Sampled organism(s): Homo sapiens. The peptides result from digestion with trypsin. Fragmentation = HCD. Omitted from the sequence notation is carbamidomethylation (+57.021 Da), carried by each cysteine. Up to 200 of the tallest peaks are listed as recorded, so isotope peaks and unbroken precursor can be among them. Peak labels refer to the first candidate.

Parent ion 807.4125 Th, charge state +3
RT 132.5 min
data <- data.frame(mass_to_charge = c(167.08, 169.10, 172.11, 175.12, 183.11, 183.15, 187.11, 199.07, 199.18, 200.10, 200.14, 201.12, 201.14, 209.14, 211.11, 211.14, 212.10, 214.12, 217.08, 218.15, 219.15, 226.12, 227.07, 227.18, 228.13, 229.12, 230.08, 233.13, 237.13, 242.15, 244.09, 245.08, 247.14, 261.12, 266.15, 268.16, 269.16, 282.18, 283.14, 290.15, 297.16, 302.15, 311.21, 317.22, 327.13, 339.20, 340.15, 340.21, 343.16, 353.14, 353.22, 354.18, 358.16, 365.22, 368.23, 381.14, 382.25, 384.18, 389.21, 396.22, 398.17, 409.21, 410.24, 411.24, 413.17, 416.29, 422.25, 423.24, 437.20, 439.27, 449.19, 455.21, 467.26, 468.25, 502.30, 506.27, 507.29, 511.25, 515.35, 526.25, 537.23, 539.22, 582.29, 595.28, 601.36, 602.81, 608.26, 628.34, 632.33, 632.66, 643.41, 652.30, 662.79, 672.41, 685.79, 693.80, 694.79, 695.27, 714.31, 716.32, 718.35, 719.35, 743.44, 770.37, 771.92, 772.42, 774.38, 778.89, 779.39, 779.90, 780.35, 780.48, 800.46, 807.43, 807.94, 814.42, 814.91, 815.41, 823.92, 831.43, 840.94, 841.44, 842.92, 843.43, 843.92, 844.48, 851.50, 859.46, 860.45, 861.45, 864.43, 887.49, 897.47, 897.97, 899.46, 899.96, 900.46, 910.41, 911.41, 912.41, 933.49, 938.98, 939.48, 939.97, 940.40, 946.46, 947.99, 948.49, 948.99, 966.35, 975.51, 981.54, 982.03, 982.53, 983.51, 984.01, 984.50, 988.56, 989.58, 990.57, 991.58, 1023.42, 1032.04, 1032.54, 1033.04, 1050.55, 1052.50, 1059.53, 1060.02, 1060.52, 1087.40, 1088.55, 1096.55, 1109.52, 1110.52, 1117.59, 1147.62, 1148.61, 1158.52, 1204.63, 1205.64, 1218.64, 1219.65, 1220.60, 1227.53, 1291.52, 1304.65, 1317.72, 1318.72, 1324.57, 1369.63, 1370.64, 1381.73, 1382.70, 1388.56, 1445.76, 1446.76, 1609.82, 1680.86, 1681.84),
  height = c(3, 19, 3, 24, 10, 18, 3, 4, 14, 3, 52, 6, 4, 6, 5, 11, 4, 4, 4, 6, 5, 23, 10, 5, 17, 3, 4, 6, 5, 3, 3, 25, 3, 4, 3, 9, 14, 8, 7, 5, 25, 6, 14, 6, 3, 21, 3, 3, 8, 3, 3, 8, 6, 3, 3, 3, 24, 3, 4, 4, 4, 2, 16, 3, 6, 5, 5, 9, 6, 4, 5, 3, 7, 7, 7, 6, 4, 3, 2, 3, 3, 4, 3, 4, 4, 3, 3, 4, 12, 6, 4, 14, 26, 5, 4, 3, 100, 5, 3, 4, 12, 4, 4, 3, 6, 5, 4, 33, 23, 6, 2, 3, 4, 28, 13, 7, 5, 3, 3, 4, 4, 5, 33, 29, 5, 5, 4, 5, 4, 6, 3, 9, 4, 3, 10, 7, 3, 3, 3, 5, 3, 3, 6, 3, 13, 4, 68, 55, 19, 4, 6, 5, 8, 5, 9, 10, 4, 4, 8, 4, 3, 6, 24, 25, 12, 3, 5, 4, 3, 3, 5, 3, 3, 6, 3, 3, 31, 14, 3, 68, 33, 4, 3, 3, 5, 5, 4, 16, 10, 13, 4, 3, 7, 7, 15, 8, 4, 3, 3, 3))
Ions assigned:
- y1, 175.12
- a2, 217.08
- internal GAP, 226.12
- b2-H2O, 227.07
- internal LGA, 242.15
- internal AGD, 244.09
- b2, 245.08
- internal PAP, 266.15
- internal PLG, 268.16
- internal LPA, 282.18
- internal APN, 283.14
- internal APLG, 339.20
- b3-H2O, 340.15
- internal APLG M+1, 340.21
- b3, 358.16
- y7^2, 422.25
- b4-H2O, 437.20
- b4, 455.21
- b5, 526.25
- y5, 643.41
- y15-NH3^2, 770.37
- y15^2, 778.89
- y15^2 M+1, 779.39
- y15^2 M+2, 779.90
- y16^2, 814.42
- y16^2 M+1, 814.91
- y16^2 M+2, 815.41
- y17^2, 842.92
- y17^2 M+1, 843.43
- y18^2, 899.46
- y18^2 M+1, 899.96
- y19-H2O^2, 938.98
- y19-NH3^2, 939.48
- y19^2, 947.99
- y19^2 M+1, 948.49
- y19^2 M+2, 948.99
- y20^2, 983.51
- y20^2 M+1, 984.01
- y20^2 M+2, 984.50
- y21^2, 1032.04
- y21^2 M+1, 1032.54
- y21^2 M+2, 1033.04
- y16-H2O, 1609.82
Suggested sequence: EDLPAPLGAPNTGTAGDAEQALRR (prob. 90%)
Explained intensity: 32%
Cleavages seen: 11 of 23
Protein match: Kinesin light chain 3 (KLC3, Q6P597)
Position in protein: 405-428
Neutral mass: 2419.216 Da